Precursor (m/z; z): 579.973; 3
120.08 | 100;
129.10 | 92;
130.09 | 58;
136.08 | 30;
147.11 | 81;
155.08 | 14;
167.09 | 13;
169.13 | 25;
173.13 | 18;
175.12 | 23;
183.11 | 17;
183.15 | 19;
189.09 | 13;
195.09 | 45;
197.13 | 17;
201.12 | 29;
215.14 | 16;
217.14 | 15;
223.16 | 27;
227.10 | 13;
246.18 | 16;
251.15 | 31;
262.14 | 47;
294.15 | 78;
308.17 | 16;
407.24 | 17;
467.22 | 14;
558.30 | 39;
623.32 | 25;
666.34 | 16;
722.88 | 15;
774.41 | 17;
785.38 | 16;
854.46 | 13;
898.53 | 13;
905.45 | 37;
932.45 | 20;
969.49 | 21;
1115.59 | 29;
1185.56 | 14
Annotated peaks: {"129.10": "a2", "130.09": "y1-NH3", "147.11": "y1", "167.09": "GH-CO internal", "173.13": "LS-CO internal", "183.11": "LS-H2O internal", "195.09": "GH internal", "201.12": "LS internal", "223.16": "HL-CO internal", "227.10": "EP internal", "251.15": "HL internal", "262.14": "y2", "294.15": "b3", "308.17": "GHL internal", "407.24": "b4", "467.22": "HLSE internal", "558.30": "y9++", "623.32": "b6", "666.34": "y11++", "722.88": "y12++", "774.41": "y6", "905.45": "y7", "1115.59": "y9"}
Likeliest peptide: VGHLSEPLMNRLEDK (high, 99%)
Chemical formula: C74H124N22O24S
Calculated monoisotopic mass: 1736.8880 Da
Matched intensity: 67%
Bond coverage: 7 of 14
Protein's organism: Homo sapiens
Measured neutral mass: 1736.897 Da
Stretches of unproven order: V1-H3, S5-E6, P7-L8, N10-E13

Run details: The sample is from Homo sapiens. Sample conditions: material: cell line; strain: HEYA8. Digested with trypsin. Which fragmentation method? HCD.